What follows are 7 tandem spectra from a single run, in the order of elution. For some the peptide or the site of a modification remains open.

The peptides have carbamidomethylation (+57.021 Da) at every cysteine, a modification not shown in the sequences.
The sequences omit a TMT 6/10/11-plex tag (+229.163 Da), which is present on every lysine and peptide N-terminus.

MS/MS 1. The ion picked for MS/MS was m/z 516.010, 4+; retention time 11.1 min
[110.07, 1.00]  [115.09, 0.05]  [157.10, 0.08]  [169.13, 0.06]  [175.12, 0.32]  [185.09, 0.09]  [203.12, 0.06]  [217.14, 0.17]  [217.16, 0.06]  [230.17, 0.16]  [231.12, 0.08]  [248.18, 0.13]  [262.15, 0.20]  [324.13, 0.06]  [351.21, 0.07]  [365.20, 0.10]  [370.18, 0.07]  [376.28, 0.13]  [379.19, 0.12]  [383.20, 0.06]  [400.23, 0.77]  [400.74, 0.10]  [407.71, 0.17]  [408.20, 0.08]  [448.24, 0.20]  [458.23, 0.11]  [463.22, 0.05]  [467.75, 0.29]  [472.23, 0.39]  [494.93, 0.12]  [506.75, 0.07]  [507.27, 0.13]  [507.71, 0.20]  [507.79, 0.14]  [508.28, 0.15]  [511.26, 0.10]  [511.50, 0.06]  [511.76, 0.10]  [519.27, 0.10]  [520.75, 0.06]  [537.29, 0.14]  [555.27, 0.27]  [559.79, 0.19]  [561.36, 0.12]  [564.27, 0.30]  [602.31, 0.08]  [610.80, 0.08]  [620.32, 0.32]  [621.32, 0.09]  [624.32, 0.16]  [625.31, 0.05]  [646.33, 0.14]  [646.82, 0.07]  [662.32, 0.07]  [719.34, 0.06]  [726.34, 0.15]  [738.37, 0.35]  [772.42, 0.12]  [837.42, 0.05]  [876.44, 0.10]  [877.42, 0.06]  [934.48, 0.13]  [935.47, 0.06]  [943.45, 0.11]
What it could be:
* W[+31.9898]ATHGEPSPVNSHPQR | 90%
Elemental formula: C86[13C]4H134N27[15N]O28 | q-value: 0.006
Marked peaks: immonium H = 110.07, PS-CO internal = 157.10, y1 = 175.12, PS internal = 185.09, whole tag = 230.17, HGE internal = 324.13, b4++ = 379.19, y3-NH3 = 383.20, y3 = 400.23, b5++ = 407.71, b1 = 448.24, b6-H2O++ = 463.22, y8++ = 467.75, b6++ = 472.23, y9++ = 511.26, p-H2O++++ = 511.50, p-NH3++++ = 511.76, b2 = 519.27, b7++ = 520.75, y4 = 537.29, b8-H2O++ = 555.27, y10++ = 559.79, b8++ = 564.27, b3 = 620.32, y5 = 624.32, y6 = 738.37, y7 = 837.42, y8 = 934.48, b6 = 943.45

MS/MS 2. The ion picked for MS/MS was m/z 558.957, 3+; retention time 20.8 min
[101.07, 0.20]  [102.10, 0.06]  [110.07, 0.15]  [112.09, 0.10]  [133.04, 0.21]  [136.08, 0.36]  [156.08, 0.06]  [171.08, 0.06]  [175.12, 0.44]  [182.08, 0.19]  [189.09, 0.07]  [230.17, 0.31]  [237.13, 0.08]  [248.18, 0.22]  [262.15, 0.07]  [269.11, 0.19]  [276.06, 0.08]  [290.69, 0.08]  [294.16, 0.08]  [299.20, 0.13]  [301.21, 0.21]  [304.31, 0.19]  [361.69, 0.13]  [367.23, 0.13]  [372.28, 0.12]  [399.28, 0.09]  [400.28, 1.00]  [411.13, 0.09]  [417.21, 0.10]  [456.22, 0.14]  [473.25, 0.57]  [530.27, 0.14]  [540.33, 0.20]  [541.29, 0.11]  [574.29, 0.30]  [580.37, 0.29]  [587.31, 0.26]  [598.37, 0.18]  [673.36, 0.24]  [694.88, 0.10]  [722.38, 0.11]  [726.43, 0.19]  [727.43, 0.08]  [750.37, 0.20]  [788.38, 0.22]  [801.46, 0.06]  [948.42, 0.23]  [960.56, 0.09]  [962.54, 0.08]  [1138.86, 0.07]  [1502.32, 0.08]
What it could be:
* AVPTQCDVTPNSR isolated at M+1 | 99%
Elemental formula: C66[13C]4H117N20[15N]O24S | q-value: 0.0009
Marked peaks: immonium Q = 101.07, immonium R-NH3 = 112.09, immonium C(cam) = 133.04, y1 = 175.12, whole tag = 230.17, y4++ = 237.13, y2 = 262.15, CD internal = 276.06, b1 = 301.21, a2 = 372.28, b2 = 400.28, y4-NH3 = 456.22, y4 = 473.25, y5 = 574.29, b4-H2O = 580.37, b4 = 598.37, y6 = 673.36, b5 = 726.43, y7 = 788.38, y8 = 948.42

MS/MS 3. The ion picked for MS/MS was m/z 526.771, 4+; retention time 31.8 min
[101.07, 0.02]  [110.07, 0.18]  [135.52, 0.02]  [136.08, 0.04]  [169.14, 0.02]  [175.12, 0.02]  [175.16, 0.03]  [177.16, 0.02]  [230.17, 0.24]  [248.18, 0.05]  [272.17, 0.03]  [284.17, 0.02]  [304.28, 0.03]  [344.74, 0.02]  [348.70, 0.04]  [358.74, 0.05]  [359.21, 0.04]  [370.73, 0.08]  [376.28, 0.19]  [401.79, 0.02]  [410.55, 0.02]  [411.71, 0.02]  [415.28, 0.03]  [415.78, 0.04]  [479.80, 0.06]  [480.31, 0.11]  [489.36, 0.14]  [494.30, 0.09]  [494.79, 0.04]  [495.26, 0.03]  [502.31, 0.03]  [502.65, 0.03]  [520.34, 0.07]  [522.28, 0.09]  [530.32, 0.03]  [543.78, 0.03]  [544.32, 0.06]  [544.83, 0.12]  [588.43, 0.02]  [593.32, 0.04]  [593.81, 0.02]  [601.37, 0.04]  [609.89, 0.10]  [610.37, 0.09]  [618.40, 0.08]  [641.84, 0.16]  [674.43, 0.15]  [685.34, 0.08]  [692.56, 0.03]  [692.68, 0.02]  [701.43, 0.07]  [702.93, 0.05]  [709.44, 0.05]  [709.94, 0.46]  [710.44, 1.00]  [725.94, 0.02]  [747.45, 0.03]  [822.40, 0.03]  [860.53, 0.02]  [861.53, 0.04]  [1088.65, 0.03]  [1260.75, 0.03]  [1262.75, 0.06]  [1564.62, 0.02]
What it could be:
* YEYHPVCADLQTK, carrying a sodium ion in place of a proton (+21.982 Da) at an undetermined site | 90%
Marked peaks: immonium Q = 101.07, immonium H = 110.07, immonium Y = 136.08, whole tag = 230.17, y1 = 376.28, b4++ = 411.71, b2 = 522.28, y7++ = 543.78, y8++ = 593.32, y9++ = 641.84, b3 = 685.34, y4-NH3 = 701.43, b4 = 822.40

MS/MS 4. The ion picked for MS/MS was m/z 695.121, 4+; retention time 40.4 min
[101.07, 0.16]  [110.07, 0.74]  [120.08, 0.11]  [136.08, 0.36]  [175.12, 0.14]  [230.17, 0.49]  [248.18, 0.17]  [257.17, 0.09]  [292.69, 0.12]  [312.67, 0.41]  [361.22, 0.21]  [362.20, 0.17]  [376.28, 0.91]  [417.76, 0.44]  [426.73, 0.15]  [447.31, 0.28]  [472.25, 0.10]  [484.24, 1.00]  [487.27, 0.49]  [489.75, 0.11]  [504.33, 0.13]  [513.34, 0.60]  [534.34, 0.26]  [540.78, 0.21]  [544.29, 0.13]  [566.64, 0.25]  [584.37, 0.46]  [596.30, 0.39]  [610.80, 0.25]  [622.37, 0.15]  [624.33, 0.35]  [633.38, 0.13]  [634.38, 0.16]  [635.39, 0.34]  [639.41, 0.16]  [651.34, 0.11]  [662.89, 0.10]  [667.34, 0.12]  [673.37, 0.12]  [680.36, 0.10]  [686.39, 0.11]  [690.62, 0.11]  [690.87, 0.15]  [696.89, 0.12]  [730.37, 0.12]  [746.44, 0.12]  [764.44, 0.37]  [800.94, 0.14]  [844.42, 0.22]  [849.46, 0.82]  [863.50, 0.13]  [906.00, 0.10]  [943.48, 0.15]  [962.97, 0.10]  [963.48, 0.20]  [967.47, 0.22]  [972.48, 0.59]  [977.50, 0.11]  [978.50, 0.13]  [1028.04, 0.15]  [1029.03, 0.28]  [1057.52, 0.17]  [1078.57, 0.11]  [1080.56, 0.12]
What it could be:
* AADHVEDLPGALSTLSDLHAHK, carrying a sodium ion in place of a proton (+21.982 Da) at an undetermined site | 90%
Marked peaks: immonium H = 110.07, whole tag = 230.17, y2++ = 257.17, y3++ = 292.69, b4++ = 312.67, y4++ = 361.22, b5++ = 362.20, y1 = 376.28, y5++ = 417.76, b6++ = 426.73, b7++ = 484.24, b3 = 487.27, y2 = 513.34, b8++ = 540.78, y14+++ = 566.64, y3 = 584.37, b4 = 624.33, y10++ = 680.36, p-H2O++++ = 690.62, p-NH3++++ = 690.87, y13++ = 800.94, y14++ = 849.46, y15++ = 906.00, b17-H2O++ = 963.48, b7 = 967.47, b17++ = 972.48, y17++ = 1028.04, b18++ = 1029.03, b8 = 1080.56

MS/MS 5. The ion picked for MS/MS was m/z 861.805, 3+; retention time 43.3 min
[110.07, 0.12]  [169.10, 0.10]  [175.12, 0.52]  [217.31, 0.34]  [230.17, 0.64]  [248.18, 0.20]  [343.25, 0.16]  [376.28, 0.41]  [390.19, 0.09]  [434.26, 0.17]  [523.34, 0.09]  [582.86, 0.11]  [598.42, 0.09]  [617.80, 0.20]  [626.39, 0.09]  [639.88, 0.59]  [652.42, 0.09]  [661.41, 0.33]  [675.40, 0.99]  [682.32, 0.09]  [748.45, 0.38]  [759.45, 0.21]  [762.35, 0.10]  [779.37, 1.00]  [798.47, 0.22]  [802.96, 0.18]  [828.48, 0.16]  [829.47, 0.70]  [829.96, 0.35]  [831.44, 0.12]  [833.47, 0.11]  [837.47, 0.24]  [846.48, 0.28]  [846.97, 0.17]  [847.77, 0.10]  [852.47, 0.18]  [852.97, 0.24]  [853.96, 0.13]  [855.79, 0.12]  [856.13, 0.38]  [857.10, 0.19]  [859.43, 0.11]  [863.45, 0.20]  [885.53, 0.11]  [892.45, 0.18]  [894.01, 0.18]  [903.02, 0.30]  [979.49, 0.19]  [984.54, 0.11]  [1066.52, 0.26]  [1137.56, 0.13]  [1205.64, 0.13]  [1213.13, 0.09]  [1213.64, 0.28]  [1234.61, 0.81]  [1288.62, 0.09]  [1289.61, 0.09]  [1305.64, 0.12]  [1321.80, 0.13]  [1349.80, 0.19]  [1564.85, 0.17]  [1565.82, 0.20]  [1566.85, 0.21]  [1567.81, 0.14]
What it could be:
* LVRPPVICNAPASSLPSGSFER | 99%
Elemental formula: C111[13C]4H188N31[15N]O33S | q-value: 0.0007
Marked peaks: AP internal = 169.10, y1 = 175.12, whole tag = 230.17, b1 = 343.25, y7++ = 390.19, b8++ = 582.86, b3 = 598.42, y12++ = 617.80, b9++ = 639.88, b10++ = 675.40, y6 = 682.32, b12++ = 759.45, y7 = 779.37, b13++ = 802.96, b14-H2O++ = 837.47, b14++ = 846.48, p-NH3+++ = 856.13, y8 = 892.45, b15-H2O++ = 894.01, b15++ = 903.02, y9 = 979.49, y10 = 1066.52, y11 = 1137.56, y12 = 1234.61, y13-NH3 = 1288.62, y13-NH3 13C = 1289.61, y13 = 1305.64, a10 = 1321.80, b10 = 1349.80

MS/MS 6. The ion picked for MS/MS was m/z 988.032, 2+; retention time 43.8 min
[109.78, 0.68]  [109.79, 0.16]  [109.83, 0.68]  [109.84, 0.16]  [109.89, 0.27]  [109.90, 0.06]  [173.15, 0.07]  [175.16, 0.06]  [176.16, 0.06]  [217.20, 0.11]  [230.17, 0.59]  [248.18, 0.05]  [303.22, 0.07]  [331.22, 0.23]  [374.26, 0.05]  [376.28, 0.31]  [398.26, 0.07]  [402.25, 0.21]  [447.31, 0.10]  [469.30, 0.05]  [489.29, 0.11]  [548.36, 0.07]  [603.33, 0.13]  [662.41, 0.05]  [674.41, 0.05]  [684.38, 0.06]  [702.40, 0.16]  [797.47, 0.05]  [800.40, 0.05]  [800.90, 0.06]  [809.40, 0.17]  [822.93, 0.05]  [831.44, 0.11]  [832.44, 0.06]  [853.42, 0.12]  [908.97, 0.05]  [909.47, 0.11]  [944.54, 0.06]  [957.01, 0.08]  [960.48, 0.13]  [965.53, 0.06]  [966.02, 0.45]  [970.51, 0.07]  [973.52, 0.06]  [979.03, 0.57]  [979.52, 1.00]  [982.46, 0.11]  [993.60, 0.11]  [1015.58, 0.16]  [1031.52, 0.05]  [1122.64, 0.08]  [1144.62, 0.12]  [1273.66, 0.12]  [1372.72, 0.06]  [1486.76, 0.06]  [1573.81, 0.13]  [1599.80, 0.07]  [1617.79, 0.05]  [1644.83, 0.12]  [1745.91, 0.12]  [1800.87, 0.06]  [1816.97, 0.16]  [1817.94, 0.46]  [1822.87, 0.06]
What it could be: unidentified

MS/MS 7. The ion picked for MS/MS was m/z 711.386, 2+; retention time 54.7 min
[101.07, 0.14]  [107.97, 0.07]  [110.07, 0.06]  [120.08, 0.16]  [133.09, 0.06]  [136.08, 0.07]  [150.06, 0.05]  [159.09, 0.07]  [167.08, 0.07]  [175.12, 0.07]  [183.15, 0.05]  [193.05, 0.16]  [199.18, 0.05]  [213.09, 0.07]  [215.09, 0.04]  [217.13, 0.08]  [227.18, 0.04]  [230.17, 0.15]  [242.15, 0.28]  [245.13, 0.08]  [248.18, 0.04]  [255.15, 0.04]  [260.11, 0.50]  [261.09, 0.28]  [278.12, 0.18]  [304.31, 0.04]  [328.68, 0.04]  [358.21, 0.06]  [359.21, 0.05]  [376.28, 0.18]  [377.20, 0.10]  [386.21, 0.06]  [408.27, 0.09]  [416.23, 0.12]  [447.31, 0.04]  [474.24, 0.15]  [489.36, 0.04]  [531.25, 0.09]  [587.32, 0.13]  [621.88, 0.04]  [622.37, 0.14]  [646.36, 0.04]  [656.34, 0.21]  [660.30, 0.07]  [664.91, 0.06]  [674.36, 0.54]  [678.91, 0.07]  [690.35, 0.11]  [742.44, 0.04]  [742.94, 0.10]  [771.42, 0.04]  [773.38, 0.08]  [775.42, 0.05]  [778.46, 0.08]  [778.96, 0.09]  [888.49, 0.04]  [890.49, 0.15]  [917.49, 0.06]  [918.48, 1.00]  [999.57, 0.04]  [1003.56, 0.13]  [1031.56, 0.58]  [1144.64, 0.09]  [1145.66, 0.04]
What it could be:
* EDLSPFIIQM | 99%
Elemental formula: C62[13C]4H105N12[15N]O19S | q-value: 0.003 | Termini: one end was not made by the enzyme
Marked peaks: immonium Q = 101.07, immonium F = 120.08, y1 = 150.06, II-CO internal = 199.18, PF-CO internal = 217.13, II internal = 227.18, whole tag = 230.17, IQ internal = 242.15, PF internal = 245.13, y2-H2O = 260.11, y2-NH3 = 261.09, y2 = 278.12, PFI internal = 358.21, b2 = 474.24, b3 = 587.32, a4 = 646.36, b4-H2O = 656.34, b4 = 674.36, b5 = 771.42, a6 = 890.49, b6 = 918.48, b7 = 1031.56, b8 = 1144.64

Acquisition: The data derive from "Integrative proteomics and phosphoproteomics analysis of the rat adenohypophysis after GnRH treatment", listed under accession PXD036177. Material from Rattus norvegicus was analysed. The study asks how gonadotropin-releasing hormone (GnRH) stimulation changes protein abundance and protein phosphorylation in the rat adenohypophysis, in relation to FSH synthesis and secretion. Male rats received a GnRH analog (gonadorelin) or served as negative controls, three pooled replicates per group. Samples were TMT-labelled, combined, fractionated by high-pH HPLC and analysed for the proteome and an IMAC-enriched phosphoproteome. Proteolysis: trypsin. Note that the data were acquired on Q Exactive HF with HCD fragmentation.